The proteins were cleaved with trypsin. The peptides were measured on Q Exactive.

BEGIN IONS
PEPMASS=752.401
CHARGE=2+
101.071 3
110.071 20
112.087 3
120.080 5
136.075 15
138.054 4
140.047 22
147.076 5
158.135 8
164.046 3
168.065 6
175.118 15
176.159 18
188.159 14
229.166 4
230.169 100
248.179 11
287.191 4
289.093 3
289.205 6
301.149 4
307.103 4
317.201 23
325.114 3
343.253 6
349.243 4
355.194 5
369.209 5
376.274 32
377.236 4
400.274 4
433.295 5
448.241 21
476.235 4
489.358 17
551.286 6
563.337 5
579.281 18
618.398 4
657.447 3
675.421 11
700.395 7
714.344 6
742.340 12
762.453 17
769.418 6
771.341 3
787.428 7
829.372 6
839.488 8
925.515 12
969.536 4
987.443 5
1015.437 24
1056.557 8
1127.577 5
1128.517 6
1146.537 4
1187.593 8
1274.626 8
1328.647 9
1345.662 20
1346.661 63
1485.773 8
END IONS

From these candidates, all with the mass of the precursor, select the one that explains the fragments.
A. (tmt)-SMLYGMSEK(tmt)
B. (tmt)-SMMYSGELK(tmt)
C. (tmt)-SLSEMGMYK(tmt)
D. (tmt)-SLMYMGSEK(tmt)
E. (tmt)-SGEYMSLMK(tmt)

Candidate B, (tmt)-SMMYSGELK(tmt).

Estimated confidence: secure
Fragment ions: 376.274 y1, 489.358 y2, 618.398 y3, 675.421 y4, 762.453 y5, 925.515 y6, 1056.557 y7, 1187.593 y8, 317.201 b1, 448.241 b2, 579.281 b3, 742.340 b4, 829.372 b5, 1015.437 b7, 1128.517 b8, 289.205 a1, 551.286 a3, 714.344 a4, 987.443 a7, 136.075 Y immonium, 230.169 intact tag